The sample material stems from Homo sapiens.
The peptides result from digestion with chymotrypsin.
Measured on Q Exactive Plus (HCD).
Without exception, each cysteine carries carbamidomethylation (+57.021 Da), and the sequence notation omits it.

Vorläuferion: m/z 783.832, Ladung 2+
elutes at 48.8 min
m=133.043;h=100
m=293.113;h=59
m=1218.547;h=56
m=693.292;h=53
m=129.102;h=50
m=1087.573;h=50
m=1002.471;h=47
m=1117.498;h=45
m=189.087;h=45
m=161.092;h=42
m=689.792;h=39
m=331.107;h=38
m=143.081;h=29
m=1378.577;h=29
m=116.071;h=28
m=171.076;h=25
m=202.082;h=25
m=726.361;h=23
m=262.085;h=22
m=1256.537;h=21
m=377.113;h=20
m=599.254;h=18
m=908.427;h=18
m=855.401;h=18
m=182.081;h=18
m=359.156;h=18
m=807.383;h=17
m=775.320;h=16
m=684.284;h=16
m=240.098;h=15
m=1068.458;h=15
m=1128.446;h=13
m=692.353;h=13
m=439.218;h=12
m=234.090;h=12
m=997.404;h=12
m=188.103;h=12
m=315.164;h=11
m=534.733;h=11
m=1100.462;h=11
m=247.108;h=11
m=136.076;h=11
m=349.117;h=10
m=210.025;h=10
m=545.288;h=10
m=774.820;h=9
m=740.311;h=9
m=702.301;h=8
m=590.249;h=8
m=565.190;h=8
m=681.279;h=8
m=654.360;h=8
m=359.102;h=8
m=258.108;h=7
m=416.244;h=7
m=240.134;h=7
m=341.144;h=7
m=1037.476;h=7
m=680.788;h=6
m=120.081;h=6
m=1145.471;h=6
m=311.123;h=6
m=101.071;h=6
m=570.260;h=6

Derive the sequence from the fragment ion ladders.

A precursor at m/z 783.832 with charge 2+ means a neutral mass of 1565.649 Da.

Stepping through the y ions from the C-terminus, beginning from water plus a proton (19.018):
y1 182.081: +163.063 = Y
y2 311.123: +129.042 = E
y3 439.218: +128.095 = K
y4 570.260: +131.042 = M
y5 726.361: +156.101 = R
y6 855.401: +129.040 = E
y7 1002.471: +147.070 = F
y8 1117.498: +115.027 = D
y9 1218.547: +101.049 = T
y10 1378.577: +160.030 = C(+57.02)
Delta (MH+ - last y): 188.08 = possibly G + M, or S + T (order not shown)

Take a proton (1.007) as the start and read the b series from the N-terminus:
b2 189.087: +188.080 = possibly G + M, or S + T (order not shown)
b3 349.117: +160.030 = C(+57.02)
b5 565.190: +216.073 = possibly D + T, or E + S (order not shown)
b? 997.404: +432.214 = unidentified residues
b? 1128.446: +131.042 = M
b? 1256.537: +128.091 = K
Gap from the last b ion to MH+ - H2O: 292.11 = possibly E + Y (order not shown)

From these steps alone: [188.080 Da]CTDFERMKEY.

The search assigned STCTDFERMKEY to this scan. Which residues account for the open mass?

The gap of 188.080 is ST, calculated 188.080.
Total: 1565.649 Da calculated, 1565.649 Da from the precursor.

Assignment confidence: 99%
Fragment matches: immonium F 120.081; immonium C(cam) 133.043; immonium Y 136.076; a2 161.092; b2-H2O 171.076; y1 182.081; b2 189.087; int TC-CO 234.090; int TC 262.085; y2-H2O 293.113; y2 311.123; b3-H2O 331.107; b3 349.117; int CTD-H2O 359.102; int CTD 377.113; int RMK 416.244; y3 439.218; int ERMK 545.288; b5 565.190; y4 570.260; y10-H2O(2+) 680.788; y10-NH3(2+) 681.279; b11-H2O(2+) 684.284; y10(2+) 689.792; b11(2+) 693.292; y5 726.361; y11(2+) 740.311; prec-H2O(2+) 774.820; prec-NH3(2+) 775.320; y6 855.401; b8 997.404; y7 1002.471; y8-NH3 1100.462; y8 1117.498; b9 1128.446; y9 1218.547; b10 1256.537; y10 1378.577